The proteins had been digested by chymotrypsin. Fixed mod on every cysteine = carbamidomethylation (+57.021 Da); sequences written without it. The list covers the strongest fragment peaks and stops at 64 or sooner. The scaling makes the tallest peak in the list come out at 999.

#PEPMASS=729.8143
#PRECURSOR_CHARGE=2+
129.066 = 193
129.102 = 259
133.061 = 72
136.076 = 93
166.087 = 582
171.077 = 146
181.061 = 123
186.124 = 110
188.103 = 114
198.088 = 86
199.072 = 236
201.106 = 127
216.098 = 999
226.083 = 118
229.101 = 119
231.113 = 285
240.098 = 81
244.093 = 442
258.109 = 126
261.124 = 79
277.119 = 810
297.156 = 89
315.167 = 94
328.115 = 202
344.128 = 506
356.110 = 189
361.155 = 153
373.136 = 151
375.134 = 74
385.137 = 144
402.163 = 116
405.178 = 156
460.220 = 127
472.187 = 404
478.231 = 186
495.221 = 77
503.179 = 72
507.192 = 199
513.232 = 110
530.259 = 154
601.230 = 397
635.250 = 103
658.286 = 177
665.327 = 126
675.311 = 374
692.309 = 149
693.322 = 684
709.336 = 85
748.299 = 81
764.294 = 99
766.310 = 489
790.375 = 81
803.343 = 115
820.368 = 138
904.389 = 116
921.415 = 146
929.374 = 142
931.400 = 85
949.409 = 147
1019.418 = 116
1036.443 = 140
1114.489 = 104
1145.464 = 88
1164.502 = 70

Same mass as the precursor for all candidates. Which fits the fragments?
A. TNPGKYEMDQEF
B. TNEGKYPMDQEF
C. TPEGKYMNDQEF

TNEGKYPMDQEF, listed as B. Matched b and y ions: 6 for A, 12 for B and 4 for C.

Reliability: secure
Marked peaks: 166.09 y1; 766.31 y6; 929.37 y7; 1114.49 y9; 216.10 b2; 402.16 b4; 530.26 b5; 693.32 b6; 790.38 b7; 921.42 b8; 1036.44 b9; 1164.50 b10; 277.12 y2-H2O; 405.18 y3-H2O; 748.30 y6-H2O; 198.09 b2-H2O; 199.07 b2-NH3; 328.12 b3-NH3; 385.14 b4-NH3; 513.23 b5-NH3; 675.31 b6-H2O; 904.39 b8-NH3; 1019.42 b9-NH3; 188.10 a2; 665.33 a6; 186.12 int(GK); 201.11 int(PM-CO); 226.08 int(NE-H2O); 229.10 int(PM); 240.10 int(QE-H2O); 244.09 int(NE); 258.11 int(QE); 261.12 int(YP); 297.16 int(EGK-H2O); 315.17 int(EGK); 344.13 int(PMD); 373.14 int(DQE); 375.13 int(MDQ); 472.19 int(PMDQ); 478.23 int(EGKY); 507.19 int(YPMD); 601.23 int(PMDQE); 136.08 imm(Y)